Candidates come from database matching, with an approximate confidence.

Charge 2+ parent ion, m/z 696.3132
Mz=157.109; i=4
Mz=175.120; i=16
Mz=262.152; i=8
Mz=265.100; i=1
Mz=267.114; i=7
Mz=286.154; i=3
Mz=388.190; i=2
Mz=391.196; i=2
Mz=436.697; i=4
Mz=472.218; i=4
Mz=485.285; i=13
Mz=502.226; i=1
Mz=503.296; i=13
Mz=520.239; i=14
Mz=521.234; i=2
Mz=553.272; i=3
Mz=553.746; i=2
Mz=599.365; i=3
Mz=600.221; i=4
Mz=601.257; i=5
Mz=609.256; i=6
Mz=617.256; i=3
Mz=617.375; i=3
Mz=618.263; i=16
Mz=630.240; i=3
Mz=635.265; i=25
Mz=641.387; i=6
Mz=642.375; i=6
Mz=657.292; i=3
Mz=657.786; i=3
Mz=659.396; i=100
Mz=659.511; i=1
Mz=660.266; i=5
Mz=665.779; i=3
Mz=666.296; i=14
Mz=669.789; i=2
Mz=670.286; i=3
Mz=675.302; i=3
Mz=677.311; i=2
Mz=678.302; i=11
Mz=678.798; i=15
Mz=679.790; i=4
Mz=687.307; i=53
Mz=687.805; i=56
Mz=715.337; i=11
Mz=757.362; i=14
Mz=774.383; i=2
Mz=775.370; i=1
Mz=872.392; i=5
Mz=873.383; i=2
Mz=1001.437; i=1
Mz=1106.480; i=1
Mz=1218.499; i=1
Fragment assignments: 157.109 = y1-H2O, 175.120 = y1, 262.152 = y2, 286.154 = b2, 391.196 = y3, 436.697 = b7++, 472.218 = b4, 502.226 = y4-H2O, 520.239 = y4, 553.746 = y9++, 601.257 = b5, 609.256 = b10++, 617.256 = y5-H2O, 618.263 = y10++, 635.265 = y5, 687.307 = p-H2O++, 687.805 = p-NH3++, 757.362 = b6, 872.392 = b7, 1001.437 = b8, 1106.480 = y9, 1218.499 = y10-NH3
Call: REGEERDEESR 0.99
Calculated monoisotopic mass: 1390.6073 Da | Matched intensity: 49% | From protein: Filensin (BFSP1, Q12934) | Position in protein: 560-570 | Taxon: Homo sapiens | Order taken from the database: G3-E4

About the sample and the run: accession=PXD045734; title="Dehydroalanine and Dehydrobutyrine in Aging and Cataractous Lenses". The sample under study is from Homo sapiens. Conditions of this sample: material: lens fiber cells; extract: urea-insoluble fraction; lens region: inner nucleus. Proteolysis: trypsin. Fragmentation: HCD; instrument: Q Exactive.